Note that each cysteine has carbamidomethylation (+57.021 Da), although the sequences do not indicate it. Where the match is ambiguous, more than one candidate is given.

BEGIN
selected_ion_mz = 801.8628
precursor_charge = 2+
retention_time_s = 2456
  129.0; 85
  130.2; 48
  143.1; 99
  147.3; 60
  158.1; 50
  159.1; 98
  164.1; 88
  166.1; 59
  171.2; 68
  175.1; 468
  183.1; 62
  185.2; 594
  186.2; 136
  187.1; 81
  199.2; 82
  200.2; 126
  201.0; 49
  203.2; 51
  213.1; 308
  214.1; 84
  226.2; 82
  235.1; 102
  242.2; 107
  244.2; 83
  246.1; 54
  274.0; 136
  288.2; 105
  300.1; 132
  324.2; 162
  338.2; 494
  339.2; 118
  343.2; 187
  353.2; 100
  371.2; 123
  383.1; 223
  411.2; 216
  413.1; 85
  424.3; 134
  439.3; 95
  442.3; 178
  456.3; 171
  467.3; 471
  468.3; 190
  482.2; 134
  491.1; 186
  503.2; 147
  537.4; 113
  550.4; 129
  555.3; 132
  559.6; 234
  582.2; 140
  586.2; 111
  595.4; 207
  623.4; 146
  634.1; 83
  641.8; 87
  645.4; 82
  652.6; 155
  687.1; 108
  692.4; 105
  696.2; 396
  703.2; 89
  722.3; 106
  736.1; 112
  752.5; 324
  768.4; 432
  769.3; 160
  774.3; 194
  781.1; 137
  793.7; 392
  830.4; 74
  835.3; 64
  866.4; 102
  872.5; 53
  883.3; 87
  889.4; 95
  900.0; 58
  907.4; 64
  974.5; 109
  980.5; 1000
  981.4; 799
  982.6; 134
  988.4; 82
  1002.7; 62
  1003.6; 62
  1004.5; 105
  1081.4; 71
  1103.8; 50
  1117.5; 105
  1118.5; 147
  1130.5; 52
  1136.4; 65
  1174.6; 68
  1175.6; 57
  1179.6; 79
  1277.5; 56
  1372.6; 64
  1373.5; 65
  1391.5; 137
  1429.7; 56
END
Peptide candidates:
1. VISGEHPDWDEYR (prob. 99%)
Modified residues: none | Molecular formula: C71H99N19O24 | Mass error: +0.0 ppm | Matched intensity: 49% | Backbone bonds with an ion: 11 of 12 | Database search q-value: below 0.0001 | Organism: Mycolicibacterium smegmatis | Observed mass: 1601.711 Da | Order taken from the database: G4-E5
Explained peaks: y1 (175.1), y2 (338.2), y3 (467.3), y4 (582.2), y5 (768.4), y6 (883.3), y6(2+) (442.3), y7 (980.5), y8 (1117.5), y10(2+) (652.6), y11(2+) (696.2), y12(2+) (752.5), b2 (213.1), b3 (300.1), b6 (623.4), b8 (835.3), b10 (1136.4), y1-NH3 (158.1), y6-NH3 (866.4), y11-H2O (1372.6), y11-NH3 (1373.5), b9-H2O (1003.6), b10-H2O (1118.5), a2 (185.2), a6 (595.4), a7 (692.4), Imm-W (159.1), y5 13C (769.3), y7 13C (981.4)

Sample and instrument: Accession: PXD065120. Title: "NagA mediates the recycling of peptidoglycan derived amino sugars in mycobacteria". The sample analysed here came from Mycolicibacterium smegmatis. The sample: material: whole cells; medium: Middlebrook 7H9; time: mid-exponential phase (OD600 0.8); genotype: nagA deletion mutant. Digestion was done with trypsin. The data come from Orbitrap Fusion. Expect fragment mass errors of up to 0.5 m/z.